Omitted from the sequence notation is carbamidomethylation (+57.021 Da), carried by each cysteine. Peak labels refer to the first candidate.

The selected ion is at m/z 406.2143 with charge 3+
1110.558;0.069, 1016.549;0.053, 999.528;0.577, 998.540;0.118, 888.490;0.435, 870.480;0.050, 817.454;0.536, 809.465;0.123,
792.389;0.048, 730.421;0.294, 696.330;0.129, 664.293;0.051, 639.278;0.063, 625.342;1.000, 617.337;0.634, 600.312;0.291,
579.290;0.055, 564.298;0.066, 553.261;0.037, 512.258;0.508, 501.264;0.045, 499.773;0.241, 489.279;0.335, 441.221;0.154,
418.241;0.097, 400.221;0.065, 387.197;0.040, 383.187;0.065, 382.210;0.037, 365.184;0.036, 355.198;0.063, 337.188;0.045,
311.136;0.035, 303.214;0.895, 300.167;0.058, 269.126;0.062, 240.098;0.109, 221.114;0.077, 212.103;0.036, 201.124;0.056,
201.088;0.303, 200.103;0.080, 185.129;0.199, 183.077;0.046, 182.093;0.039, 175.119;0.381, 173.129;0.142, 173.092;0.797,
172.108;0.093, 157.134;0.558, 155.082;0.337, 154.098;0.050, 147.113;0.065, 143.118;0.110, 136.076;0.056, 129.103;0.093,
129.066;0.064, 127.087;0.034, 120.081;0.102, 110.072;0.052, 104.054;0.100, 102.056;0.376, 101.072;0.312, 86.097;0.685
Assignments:
y1 175.12
y2 303.21
y3 418.24
y4 489.28
y5 617.34
y6 730.42
y7 817.45
y8 888.49
y9 1016.55
b2 201.09
y5-NH3 600.31
y5-H2O^2 300.17
y7-H2O^2 400.22
y8-H2O 870.48
y9-H2O 998.54
y9-NH3 999.53
y9-H2O^2 499.77
y10-H2O^2 564.30
b2-H2O 183.08
b3-H2O 311.14
a2 173.09
internal QA-CO 172.11
internal SL-CO 173.13
internal QA 200.10
internal SL 201.12
imm. L/I 86.10
imm. Q 101.07
imm. E 102.06
Proposed sequence: AEQASLQADKR
Probability: 99%
Formula: C49H85N17O19; Theoretical neutral mass: 1215.6208 Da; Mass error: +0.3 ppm; Matched intensity: 63%; Bonds covered: 9 of 10; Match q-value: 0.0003; Measured neutral mass: 1215.621 Da; Residues the ladder does not order: A1-E2

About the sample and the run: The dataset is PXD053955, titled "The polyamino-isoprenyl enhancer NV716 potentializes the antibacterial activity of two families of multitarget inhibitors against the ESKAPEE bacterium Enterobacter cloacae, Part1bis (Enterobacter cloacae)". Taxon: Enterobacter cloacae. Experimental condition: strain: ATCC 23355; material: cell lysate; extract: streptavidin enrichment of click-labelled proteins. The sample was digested using trypsin. The instrument in this experiment was Q Exactive Plus. The peak lists were processed by MaxQuant, which moves fragments of known charge to their 1+ m/z.